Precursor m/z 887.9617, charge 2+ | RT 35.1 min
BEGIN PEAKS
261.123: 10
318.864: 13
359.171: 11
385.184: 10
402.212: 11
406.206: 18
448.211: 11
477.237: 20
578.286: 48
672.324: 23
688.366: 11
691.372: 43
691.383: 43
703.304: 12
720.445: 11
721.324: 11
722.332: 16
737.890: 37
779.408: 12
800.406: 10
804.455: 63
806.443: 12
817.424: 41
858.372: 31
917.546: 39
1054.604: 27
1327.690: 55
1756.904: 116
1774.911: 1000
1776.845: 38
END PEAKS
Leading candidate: AAGTFGTDHLLLTASGSR (confident)
PTMs: none
Explained intensity: 79%
Backbone bonds with an ion: 9 of 17
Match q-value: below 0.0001
Taxon: Caulobacter vibrioides
Order not fixed by the main ion series: A1-T4, G6-D8, S15-R18
Assignments:
BEGIN PEAKS
261.123: 10 [n/a]
318.864: 13 [n/a]
359.171: 11 [n/a]
385.184: 10 [n/a]
402.212: 11 [n/a]
406.206: 18 [y4]
448.211: 11 [b5]
477.237: 20 [y5]
578.286: 48 [y6]
672.324: 23 [n/a]
688.366: 11 [n/a]
691.372: 43 [y7]
691.383: 43 [n/a]
703.304: 12 [b8-H2O]
720.445: 11 [n/a]
721.324: 11 [b8]
722.332: 16 [n/a]
737.890: 37 [y14²⁺]
779.408: 12 [y15-H2O²⁺]
800.406: 10 [n/a]
804.455: 63 [y8]
806.443: 12 [n/a]
817.424: 41 [n/a]
858.372: 31 [b9]
917.546: 39 [y9]
1054.604: 27 [y10]
1327.690: 55 [y13]
1756.904: 116 [n/a]
1774.911: 1000 [parent]
1776.845: 38 [n/a]
END PEAKS

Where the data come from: The sample analysed here came from Caulobacter vibrioides NA1000. Sample conditions: strain: NA1000; material: whole cells. Protein cleavage by trypsin. Spectrometer: timsTOF Pro.